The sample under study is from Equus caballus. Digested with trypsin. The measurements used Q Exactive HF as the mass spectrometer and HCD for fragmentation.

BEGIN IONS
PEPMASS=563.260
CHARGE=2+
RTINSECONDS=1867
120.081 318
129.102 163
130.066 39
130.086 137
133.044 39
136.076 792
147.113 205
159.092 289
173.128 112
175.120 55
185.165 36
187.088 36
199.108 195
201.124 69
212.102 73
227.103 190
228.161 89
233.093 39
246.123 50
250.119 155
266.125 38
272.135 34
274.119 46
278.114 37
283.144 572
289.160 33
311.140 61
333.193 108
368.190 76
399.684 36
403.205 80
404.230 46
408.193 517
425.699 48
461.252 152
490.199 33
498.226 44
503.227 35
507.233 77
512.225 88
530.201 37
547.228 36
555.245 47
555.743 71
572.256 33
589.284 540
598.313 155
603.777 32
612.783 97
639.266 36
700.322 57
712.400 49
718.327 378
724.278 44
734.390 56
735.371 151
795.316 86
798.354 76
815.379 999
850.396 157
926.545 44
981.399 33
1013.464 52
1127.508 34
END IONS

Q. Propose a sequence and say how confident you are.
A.
* YFPEWNNR	near certain

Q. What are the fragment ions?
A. imm. F 120.081 | imm. Y 136.076 | imm. W 159.092 | y1 175.120 | internal PE-28 199.108 | internal PE 227.103 | y2-17 272.135 | a2 283.144 | y2 289.160 | b2 311.140 | y6-17^2 399.684 | y3 403.205 | b3 408.193 | y4-17 572.256 | y4 589.284 | y5-18 700.322 | y5 718.327 | y6-17 798.354 | y6 815.379

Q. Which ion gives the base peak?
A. m/z 815.379 is y6: the last 6 residues (PEWNNR), charge 1+.